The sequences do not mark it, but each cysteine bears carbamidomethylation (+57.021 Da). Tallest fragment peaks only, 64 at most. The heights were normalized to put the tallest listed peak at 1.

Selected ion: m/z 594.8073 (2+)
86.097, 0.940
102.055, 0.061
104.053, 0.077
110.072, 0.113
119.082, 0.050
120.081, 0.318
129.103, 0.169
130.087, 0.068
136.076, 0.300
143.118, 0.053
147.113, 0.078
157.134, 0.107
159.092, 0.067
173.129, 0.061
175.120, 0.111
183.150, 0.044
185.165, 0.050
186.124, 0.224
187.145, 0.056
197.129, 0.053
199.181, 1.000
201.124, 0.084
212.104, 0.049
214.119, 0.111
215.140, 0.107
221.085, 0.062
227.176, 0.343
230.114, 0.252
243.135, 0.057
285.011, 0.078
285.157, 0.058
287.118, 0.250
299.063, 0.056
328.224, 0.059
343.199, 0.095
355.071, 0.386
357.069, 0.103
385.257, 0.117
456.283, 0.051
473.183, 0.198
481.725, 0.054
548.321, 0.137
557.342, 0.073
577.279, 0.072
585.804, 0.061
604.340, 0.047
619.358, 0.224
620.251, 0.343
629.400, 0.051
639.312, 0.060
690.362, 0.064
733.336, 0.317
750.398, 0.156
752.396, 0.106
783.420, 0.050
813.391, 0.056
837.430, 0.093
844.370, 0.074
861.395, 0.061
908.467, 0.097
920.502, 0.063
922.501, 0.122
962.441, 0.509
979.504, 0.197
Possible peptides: {"LITQLFGEHM": 0.99}
Chemical formula: C54H85N13O15S | Precursor mass error: -0.7 ppm | Matched intensity: 57% | Bond coverage: 6 of 9 | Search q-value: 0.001 | Observed mass: 1187.600 Da | Cleavage: one end was not made by the enzyme | Residues the ladder does not order: G7-E8, H9-M10
Fragment ions: 287.118: y2; 473.183: y4; 620.251: y5; 733.336: y6; 861.395: y7; 962.441: y8; 481.725: y8(2+); 227.176: b2; 328.224: b3; 456.283: b4; 844.370: y7-NH3; 199.181: a2; 585.804: precursor-H2O(2+); 187.145: internal-IT-CO; 197.129: internal-IT-H2O; 212.104: internal-TQ-H2O; 215.140: internal-IT; 230.114: internal-TQ; 343.199: internal-ITQ; 86.097: L/I immonium; 102.055: E immonium; 104.053: M immonium; 110.072: H immonium; 120.081: F immonium

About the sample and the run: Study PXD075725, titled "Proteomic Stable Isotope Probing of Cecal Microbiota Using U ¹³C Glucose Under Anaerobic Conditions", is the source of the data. Conditions of this sample: organism: mouse cecal microbiota; treatment: 100% U-13C glucose labelling; medium: deoxygenated M9 medium with 0.3 g/L sodium thioglycolate; setting: anaerobic incubation. Peptides were produced with trypsin as the protease. Fragmentation was carried out by HCD, with Orbitrap Fusion Lumos as the instrument.